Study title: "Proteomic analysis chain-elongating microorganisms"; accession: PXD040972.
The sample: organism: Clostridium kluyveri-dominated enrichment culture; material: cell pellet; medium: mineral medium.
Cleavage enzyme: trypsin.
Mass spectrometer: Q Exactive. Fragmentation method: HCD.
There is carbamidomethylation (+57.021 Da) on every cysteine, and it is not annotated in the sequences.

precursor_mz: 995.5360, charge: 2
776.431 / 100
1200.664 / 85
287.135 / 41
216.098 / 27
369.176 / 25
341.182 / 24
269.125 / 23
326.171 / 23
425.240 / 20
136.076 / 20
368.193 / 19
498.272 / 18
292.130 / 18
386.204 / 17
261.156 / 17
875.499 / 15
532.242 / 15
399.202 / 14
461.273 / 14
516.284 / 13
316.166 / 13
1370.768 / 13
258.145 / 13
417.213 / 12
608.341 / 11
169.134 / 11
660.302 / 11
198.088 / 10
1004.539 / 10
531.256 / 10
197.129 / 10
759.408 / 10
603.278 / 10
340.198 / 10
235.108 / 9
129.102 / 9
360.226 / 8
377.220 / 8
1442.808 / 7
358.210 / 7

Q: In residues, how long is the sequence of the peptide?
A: 19 residues long.

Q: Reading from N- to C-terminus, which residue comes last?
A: That is lysine (K).

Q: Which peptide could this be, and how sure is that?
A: QSAVYAGLPVEVPAFTVNK (confidence 0.99)

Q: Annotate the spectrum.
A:
- y1-H2O, 129.102
- imm. Y, 136.076
- PV-CO internal, 169.134
- PV internal, 197.129
- b2-H2O, 198.088
- b2, 216.098
- YA internal, 235.108
- SAV internal, 258.145
- y2, 261.156
- b3-H2O, 269.125
- b3, 287.135
- YAG internal, 292.130
- PAF internal, 316.166
- PVE internal, 326.171
- a4, 358.210
- y3, 360.226
- b4-H2O, 368.193
- b4-NH3, 369.176
- b4, 386.204
- PAFT internal, 417.213
- PVEV internal, 425.240
- y4, 461.273
- PAFTV internal, 516.284
- b5-H2O, 531.256
- b5-NH3, 532.242
- b6-NH3, 603.278
- y5, 608.341
- b7-NH3, 660.302
- y7-NH3, 759.408
- y7, 776.431
- y8, 875.499
- y9, 1004.539
- y11, 1200.664
- y13, 1370.768

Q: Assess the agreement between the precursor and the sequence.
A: Referenced to the computed m/z of 995.5358, the error is +0.2 ppm.

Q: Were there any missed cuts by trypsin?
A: Zero.

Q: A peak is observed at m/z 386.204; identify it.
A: At m/z 386.204: b4, corresponding to the first 4 residues (QSAV), charge 1+.

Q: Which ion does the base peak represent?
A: Ion: y7. m/z: 776.431. Corresponds to the last 7 residues (PAFTVNK), charge 1+.